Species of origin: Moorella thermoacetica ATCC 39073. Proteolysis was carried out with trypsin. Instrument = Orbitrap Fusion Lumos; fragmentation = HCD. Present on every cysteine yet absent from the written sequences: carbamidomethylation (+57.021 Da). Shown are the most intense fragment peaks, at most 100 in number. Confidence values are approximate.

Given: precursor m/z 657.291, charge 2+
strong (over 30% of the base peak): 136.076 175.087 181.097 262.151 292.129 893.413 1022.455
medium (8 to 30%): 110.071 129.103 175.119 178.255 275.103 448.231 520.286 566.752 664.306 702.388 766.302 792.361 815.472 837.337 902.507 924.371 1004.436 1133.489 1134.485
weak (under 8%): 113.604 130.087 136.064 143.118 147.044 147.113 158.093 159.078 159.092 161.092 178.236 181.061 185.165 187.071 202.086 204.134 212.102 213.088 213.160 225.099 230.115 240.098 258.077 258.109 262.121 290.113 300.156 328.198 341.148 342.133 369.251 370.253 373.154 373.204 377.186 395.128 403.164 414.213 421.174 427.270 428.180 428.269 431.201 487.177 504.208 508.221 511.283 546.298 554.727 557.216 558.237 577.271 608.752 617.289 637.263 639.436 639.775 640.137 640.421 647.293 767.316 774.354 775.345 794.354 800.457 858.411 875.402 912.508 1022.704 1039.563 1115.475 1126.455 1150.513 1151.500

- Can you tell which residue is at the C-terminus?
  Arginine (R)

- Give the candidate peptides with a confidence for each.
  YQETQSEWSR (prob. 0.99)

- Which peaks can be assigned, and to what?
  175.119 (y1), 262.151 (y2), 448.231 (y3), 577.271 (y4), 664.306 (y5), 792.361 (y6), 893.413 (y7), 1022.455 (y8), 1150.513 (y9), 292.129 (b2), 421.174 (b3), 158.093 (y1-NH3), 431.201 (y3-NH3), 774.354 (y6-H2O), 775.345 (y6-NH3), 875.402 (y7-H2O), 1004.436 (y8-H2O), 1133.489 (y9-NH3), 566.752 (y9-H2O++), 275.103 (b2-NH3), 403.164 (b3-H2O), 504.208 (b4-H2O), 212.102 (int(TQ-H2O)), 230.115 (int(TQ)), 240.098 (int(QE-H2O)), 258.109 (int(QE)), 136.076 (Imm-Y), 159.092 (Imm-W), 1134.485 (y9-NH3 iso1)